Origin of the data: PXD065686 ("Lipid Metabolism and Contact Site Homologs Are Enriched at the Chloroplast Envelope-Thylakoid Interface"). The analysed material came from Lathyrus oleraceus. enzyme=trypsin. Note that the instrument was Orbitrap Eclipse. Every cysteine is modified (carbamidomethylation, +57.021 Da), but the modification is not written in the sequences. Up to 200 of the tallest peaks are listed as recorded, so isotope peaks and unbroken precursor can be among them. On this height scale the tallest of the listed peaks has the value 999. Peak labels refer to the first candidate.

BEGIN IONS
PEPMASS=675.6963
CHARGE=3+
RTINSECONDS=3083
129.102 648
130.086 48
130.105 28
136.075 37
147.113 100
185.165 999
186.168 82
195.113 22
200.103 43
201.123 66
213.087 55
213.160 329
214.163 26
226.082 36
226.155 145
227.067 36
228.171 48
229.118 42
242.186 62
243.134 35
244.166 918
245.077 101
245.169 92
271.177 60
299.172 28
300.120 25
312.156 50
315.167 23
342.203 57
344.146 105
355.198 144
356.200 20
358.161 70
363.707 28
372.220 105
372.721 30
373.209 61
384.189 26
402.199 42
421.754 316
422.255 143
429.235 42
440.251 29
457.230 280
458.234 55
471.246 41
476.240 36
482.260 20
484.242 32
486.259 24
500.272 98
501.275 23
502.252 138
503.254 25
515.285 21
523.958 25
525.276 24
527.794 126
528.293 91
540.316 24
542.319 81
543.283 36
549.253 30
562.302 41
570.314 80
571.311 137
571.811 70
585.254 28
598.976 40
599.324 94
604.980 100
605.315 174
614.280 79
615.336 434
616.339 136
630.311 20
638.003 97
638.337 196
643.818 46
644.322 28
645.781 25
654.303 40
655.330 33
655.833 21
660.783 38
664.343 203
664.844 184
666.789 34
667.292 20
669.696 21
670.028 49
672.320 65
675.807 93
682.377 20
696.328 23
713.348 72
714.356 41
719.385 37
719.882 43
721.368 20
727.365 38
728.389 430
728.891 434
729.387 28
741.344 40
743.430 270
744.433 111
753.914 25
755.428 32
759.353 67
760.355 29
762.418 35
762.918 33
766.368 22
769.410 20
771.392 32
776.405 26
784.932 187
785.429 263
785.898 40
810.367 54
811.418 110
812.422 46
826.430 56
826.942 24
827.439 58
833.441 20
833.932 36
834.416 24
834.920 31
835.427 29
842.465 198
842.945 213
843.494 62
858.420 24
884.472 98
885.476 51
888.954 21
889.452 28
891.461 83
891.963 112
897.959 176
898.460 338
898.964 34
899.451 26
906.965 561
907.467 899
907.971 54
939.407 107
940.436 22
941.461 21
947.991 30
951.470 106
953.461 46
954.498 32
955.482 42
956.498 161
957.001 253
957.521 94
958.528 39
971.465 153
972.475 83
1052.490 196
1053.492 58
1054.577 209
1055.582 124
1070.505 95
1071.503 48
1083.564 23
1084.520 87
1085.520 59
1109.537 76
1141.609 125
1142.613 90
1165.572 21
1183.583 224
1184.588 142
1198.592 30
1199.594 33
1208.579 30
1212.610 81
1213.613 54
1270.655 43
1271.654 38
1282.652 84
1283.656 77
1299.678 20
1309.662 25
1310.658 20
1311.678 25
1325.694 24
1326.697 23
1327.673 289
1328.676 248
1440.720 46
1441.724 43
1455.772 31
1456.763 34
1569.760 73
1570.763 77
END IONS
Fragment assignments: 129.102 [y1-H2O], 130.086 [y1-NH3], 130.105 [y1-H2O isotope], 147.113 [y1], 185.165 [a2], 186.168 [a2 isotope], 201.123 [internal VE-CO], 213.087 [internal PD], 213.160 [b2], 214.163 [b2 isotope], 226.155 [y2-H2O], 227.067 [internal ED-H2O], 228.171 [internal VK], 229.118 [internal VE], 242.186 [internal IK], 243.134 [internal IE], 244.166 [y2], 245.077 [internal ED], 245.169 [y2 isotope], 300.120 [internal SPD], 312.156 [internal PDV], 315.167 [internal KGE], 342.203 [b3], 344.146 [internal VED], 355.198 [y3-H2O], 356.200 [y3-H2O isotope], 358.161 [internal EDI], 363.707 [y6-NH3^2+], 372.220 [y6^2+], 372.721 [y6^2+ isotope], 373.209 [y3], 402.199 [internal KGES], 421.754 [y7^2+], 422.255 [y7^2+ isotope], 429.235 [a4], 440.251 [internal PDVK], 457.230 [b4], 458.234 [b4 isotope], 484.242 [y4-H2O], 486.259 [b9^2+], 500.272 [internal KIEE], 501.275 [internal KIEE isotope], 502.252 [y4], 503.254 [y4 isotope], 527.794 [y9^2+], 528.293 [y9^2+ isotope], 542.319 [a5], 562.302 [y10-H2O^2+], 570.314 [b5], 571.311 [y10^2+], 571.811 [y10^2+ isotope], 604.980 [y16^3+], 605.315 [y16^3+ isotope], 615.336 [y5], 616.339 [y5 isotope], 638.003 [y17^3+], 638.337 [y17^3+ isotope], 655.330 [y12-H2O^2+], 655.833 [y12-H2O^2+ isotope], 664.343 [y12^2+], 664.844 [y12^2+ isotope], 669.696 [prec-H2O^3+], 670.028 [prec-NH3^3+], 682.377 [internal PDVKIE], 719.385 [y13-H2O^2+], 719.882 [y13-NH3^2+], 728.389 [y13^2+], 728.891 [y13^2+ isotope], 729.387 [y13^2+ 2nd isotope], 743.430 [y6], 744.433 [y6 isotope], 753.914 [b14-NH3^2+], 755.428 [b7], 762.418 [b14^2+], 762.918 [b14^2+ isotope], 784.932 [y14^2+], 785.429 [y14^2+ isotope], 833.441 [y15-H2O^2+], 833.932 [y15-NH3^2+], 884.472 [b8], 885.476 [b8 isotope], 891.461 [b16^2+], 891.963 [b16^2+ isotope], 897.959 [y16-H2O^2+], 898.460 [y16-NH3^2+], 898.964 [y16-NH3^2+ isotope], 906.965 [y16^2+], 907.467 [y16^2+ isotope], 907.971 [y16^2+ 2nd isotope], 947.991 [y17-NH3^2+], 956.498 [y17^2+], 957.001 [y17^2+ isotope], 957.521 [y8], 958.528 [y8 isotope], 1054.577 [y9], 1055.582 [y9 isotope], 1141.609 [y10], 1142.613 [y10 isotope], 1165.572 [b11-H2O], 1183.583 [b11], 1184.588 [b11 isotope], 1270.655 [y11], 1271.654 [y11 isotope], 1282.652 [b12], 1283.656 [b12 isotope], 1309.662 [y12-H2O], 1310.658 [y12-H2O isotope], 1327.673 [y12], 1328.676 [y12 isotope], 1455.772 [y13]
Plausible peptides: {"LVEDIKGESPDVKIEEPK": "99%"}
Mods: none
Elemental formula: C89H149N21O32
Intensity explained: 77%
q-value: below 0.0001
Measured neutral mass: 2024.067 Da
Order not shown by the fragments: none
Another precursor seems to contribute: AAGVLENFSEGEK/2 at m/z 675.83, with 200.103 [b3], 299.172 [b4], 549.253 [y5], 810.367 [y7], 939.407 [y8], 1052.490 [y9], 1208.579 [y11]